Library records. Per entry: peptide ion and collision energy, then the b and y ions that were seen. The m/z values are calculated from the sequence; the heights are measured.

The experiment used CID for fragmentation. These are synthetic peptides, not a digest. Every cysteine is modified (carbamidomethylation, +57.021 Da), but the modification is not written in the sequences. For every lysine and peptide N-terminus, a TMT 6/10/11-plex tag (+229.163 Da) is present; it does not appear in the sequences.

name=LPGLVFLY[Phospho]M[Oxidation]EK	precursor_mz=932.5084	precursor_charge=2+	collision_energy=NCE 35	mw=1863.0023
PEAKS
mz[343.254] = 51 <b1>
mz[376.276] = 14 <y1>
mz[440.307] = 2 <b2>
mz[497.328] = 8 <b3>
mz[504.737] = 2 <y5^2+>
mz[505.318] = 4 <y2>
mz[610.413] = 25 <b4>
mz[627.806] = 3 <y7^2+>
mz[652.354] = 5 <y3>
mz[709.481] = 52 <b5>
mz[712.859] = 3 <y9^2+>
mz[761.385] = 45 <y10^2+>
mz[856.549] = 18 <b6>
mz[895.383] = 13 <y4>
mz[969.633] = 14 <b7>
mz[1008.467] = 15 <y5>
mz[1155.536] = 57 <y6>
mz[1212.663] = 6 <b8>
mz[1254.604] = 15 <y7>
mz[1359.698] = 7 <b9>
mz[1367.688] = 6 <y8>
mz[1424.710] = 9 <y9>
mz[1488.741] = 7 <b10>
mz[1521.763] = 100 <y10>
$$$$

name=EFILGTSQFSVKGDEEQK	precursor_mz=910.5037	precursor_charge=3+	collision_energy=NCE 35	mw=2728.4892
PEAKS
mz[359.213] = 16 <b1>
mz[376.276] = 20 <y1>
mz[504.334] = 23 <y2>
mz[506.281] = 34 <b2>
mz[619.365] = 55 <b3>
mz[633.377] = 23 <y3>
mz[646.367] = 27 <y7^2+>
mz[695.901] = 14 <y8^2+>
mz[732.449] = 43 <b4>
mz[739.417] = 23 <y9^2+>
mz[762.419] = 64 <y4>
mz[789.471] = 16 <b5>
mz[812.951] = 18 <y10^2+>
mz[877.446] = 27 <y5>
mz[890.518] = 32 <b6>
mz[898.522] = 52 <b12^2+>
mz[920.496] = 14 <y12^2+>
mz[927.032] = 9 <b13^2+>
mz[934.468] = 39 <y6>
mz[971.020] = 18 <y13^2+>
mz[977.551] = 11 <b7>
mz[984.546] = 100 <b14^2+>
mz[999.531] = 77 <y14^2+>
mz[1049.067] = 30 <b15^2+>
mz[1056.073] = 68 <y15^2+>
mz[1105.609] = 9 <b8>
mz[1112.615] = 39 <y16^2+>
mz[1113.588] = 52 <b16^2+>
mz[1177.618] = 27 <b17^2+>
mz[1186.149] = 57 <y17^2+>
mz[1252.677] = 9 <b9>
mz[1291.726] = 18 <y7>
mz[1339.710] = 5 <b10>
mz[1390.794] = 2 <y8>
mz[1438.778] = 5 <b11>
mz[1477.826] = 7 <y9>
$$$$

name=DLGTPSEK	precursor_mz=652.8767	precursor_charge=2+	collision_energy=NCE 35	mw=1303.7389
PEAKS
mz[345.197] = 45 <b1>
mz[376.276] = 29 <y1>
mz[458.281] = 21 <b2>
mz[505.318] = 5 <y2>
mz[515.303] = 20 <b3>
mz[592.350] = 4 <y3>
mz[616.350] = 60 <b4>
mz[689.403] = 100 <y4>
mz[790.451] = 13 <y5>
mz[800.435] = 4 <b6>
mz[847.472] = 39 <y6>
mz[929.478] = 21 <b7>
mz[960.556] = 33 <y7>
$$$$

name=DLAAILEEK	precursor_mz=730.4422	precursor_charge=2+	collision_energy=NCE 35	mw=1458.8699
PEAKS
mz[345.197] = 58 <b1>
mz[376.276] = 43 <y1>
mz[430.768] = 15 <y5^2+>
mz[458.281] = 42 <b2>
mz[501.805] = 7 <y7^2+>
mz[505.318] = 54 <y2>
mz[529.318] = 69 <b3>
mz[600.355] = 100 <b4>
mz[634.361] = 56 <y3>
mz[713.440] = 87 <b5>
mz[747.445] = 88 <y4>
mz[826.524] = 41 <b6>
mz[860.529] = 52 <y5>
mz[931.566] = 58 <y6>
mz[955.566] = 39 <b7>
mz[1002.603] = 44 <y7>
mz[1084.609] = 24 <b8>
mz[1115.687] = 31 <y8>
$$$$

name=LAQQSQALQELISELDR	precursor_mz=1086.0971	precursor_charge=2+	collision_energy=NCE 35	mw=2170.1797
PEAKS
mz[343.254] = 30 <b1>
mz[403.230] = 15 <y3>
mz[414.291] = 32 <b2>
mz[487.761] = 12 <y8^2+>
mz[532.273] = 8 <y4>
mz[542.350] = 40 <b3>
mz[551.791] = 5 <y9^2+>
mz[619.305] = 55 <y5>
mz[643.851] = 5 <y11^2+>
mz[670.409] = 50 <b4>
mz[707.880] = 5 <y12^2+>
mz[732.389] = 43 <y6>
mz[751.396] = 8 <y13^2+>
mz[757.441] = 40 <b5>
mz[815.426] = 8 <y14^2+>
mz[845.473] = 58 <y7>
mz[879.455] = 8 <y15^2+>
mz[885.499] = 67 <b6>
mz[956.536] = 100 <b7>
mz[974.515] = 43 <y8>
mz[1069.620] = 55 <b8>
mz[1102.574] = 20 <y9>
mz[1197.679] = 52 <b9>
mz[1215.658] = 48 <y10>
mz[1286.695] = 65 <y11>
mz[1326.721] = 67 <b10>
mz[1414.754] = 25 <y12>
mz[1439.806] = 55 <b11>
mz[1501.786] = 65 <y13>
mz[1552.890] = 70 <b12>
mz[1629.844] = 27 <y14>
mz[1639.922] = 15 <b13>
mz[1757.903] = 35 <y15>
mz[1768.964] = 15 <b14>
mz[1828.940] = 52 <y16>
mz[1997.075] = 90 <b16>
$$$$